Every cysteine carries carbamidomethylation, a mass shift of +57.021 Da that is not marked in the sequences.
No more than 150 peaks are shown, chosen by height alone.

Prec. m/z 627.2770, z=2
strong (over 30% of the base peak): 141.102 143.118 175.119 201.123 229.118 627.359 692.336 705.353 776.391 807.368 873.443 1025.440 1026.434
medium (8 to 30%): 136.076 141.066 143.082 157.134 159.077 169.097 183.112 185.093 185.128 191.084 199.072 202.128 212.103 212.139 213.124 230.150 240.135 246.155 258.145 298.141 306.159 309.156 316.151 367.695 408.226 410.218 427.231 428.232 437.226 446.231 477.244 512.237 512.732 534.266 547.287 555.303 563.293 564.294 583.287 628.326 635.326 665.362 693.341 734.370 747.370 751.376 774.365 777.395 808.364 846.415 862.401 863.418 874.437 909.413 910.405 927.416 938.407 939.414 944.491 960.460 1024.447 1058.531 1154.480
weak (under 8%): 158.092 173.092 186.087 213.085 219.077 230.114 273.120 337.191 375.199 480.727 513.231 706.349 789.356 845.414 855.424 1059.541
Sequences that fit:
- VESMN(deam)GTVEMR (0.99)
Formula: C49H84N14O20S2
Calculated monoisotopic mass: 1252.5428 Da
Mass error: -2.7 ppm
Cleavages seen: 8 of 10
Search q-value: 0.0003
Species: Cupriavidus metallidurans
Neutral mass: 1252.539 Da
Order not fixed by the main ion series: G6-T7, V8-E9
Marked peaks: 158.092 is y1-NH3, 175.119 is y1, 201.123 is a2, 202.128 is a2 iso1, 229.118 is b2, 240.135 is internal GTV-H2O, 258.145 is internal GTV, 298.141 is b3-H2O, 306.159 is y2, 309.156 is y5-H2O++, 316.151 is b3, 534.266 is y4, 692.336 is y6, 693.341 is y6 iso1, 789.356 is y7-H2O, 807.368 is y7, 808.364 is y7 iso1, 938.407 is y8, 939.414 is y8 iso1, 1025.440 is y9, 1154.480 is y10

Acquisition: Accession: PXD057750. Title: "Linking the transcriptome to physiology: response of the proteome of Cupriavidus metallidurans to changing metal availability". Origin (species): Cupriavidus metallidurans CH34. Protease used: trypsin. Instrument used: Orbitrap Exploris 480. Fragmentation used: HCD.